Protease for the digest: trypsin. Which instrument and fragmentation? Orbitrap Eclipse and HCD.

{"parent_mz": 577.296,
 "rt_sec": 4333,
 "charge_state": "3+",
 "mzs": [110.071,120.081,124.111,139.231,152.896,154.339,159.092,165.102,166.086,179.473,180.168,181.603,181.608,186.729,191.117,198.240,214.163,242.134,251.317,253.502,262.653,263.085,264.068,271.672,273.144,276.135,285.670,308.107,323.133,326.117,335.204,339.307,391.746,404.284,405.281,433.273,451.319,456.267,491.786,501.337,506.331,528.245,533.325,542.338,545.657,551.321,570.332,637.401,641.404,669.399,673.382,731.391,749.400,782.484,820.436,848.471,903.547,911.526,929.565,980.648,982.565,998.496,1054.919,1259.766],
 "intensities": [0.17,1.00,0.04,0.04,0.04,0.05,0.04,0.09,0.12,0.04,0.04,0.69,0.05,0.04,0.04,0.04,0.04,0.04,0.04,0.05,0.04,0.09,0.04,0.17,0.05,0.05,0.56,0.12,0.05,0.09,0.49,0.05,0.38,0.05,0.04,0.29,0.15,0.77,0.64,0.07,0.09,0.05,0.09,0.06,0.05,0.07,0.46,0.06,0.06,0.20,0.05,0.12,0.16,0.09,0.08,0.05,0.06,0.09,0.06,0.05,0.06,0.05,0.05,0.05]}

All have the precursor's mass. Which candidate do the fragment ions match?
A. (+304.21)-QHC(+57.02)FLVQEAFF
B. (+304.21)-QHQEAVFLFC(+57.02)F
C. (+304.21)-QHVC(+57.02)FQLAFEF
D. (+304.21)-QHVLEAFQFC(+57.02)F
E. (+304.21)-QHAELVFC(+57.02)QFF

Select D ((+304.21)-QHVLEAFQFC(+57.02)F). Matches among the b and y ions: 4 for A, 5 for B, 6 for C, 13 for D and 6 for E.

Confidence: 0.99
Explained peaks: y1 166.086; y2 326.117; b1 433.273; b2 570.332; b2^2 285.670; b3 669.399; b3^2 335.204; b4 782.484; b4^2 391.746; b5 911.526; b5^2 456.267; b6 982.565; b6^2 491.786; y2-H2O 308.107; a1 405.281; a2 542.338; a3 641.404; internal FQ 276.135; H immonium 110.071; F immonium 120.081